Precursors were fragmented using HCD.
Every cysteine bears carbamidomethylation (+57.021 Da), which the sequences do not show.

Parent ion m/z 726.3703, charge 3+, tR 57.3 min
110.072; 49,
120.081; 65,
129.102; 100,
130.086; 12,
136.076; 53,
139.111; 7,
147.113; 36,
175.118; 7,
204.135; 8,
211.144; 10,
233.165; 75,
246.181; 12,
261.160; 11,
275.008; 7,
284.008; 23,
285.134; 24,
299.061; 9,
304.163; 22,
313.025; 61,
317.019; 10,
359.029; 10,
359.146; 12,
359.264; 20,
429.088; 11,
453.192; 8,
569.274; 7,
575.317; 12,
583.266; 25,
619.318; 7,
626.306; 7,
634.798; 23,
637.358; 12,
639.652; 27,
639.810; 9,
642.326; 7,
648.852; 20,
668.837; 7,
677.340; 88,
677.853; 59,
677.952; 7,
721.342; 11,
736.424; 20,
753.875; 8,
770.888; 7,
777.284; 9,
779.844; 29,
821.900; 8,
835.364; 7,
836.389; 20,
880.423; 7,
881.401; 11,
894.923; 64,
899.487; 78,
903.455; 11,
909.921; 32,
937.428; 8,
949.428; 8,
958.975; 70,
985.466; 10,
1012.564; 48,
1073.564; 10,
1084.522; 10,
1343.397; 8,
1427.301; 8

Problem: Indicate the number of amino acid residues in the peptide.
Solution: A total of 17 residues.

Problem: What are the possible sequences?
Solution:
1. FIKFDDDFHIYVYDLVK [0.99]

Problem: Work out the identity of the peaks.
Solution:
110.072,immonium H
120.081,immonium F
129.102,y1-H2O
130.086,y1-NH3
136.076,immonium Y
147.113,y1
233.165,a2
246.181,y2
261.160,b2
285.134,internal FH
359.264,y3
575.317,y9²⁺
583.266,b9²⁺
637.358,y5
639.652,y15³⁺
639.810,b10²⁺
648.852,y10²⁺
721.342,b11²⁺
736.424,y6
881.401,b7
894.923,y14²⁺
899.487,y7
909.921,b14²⁺
958.975,y15²⁺
1012.564,y8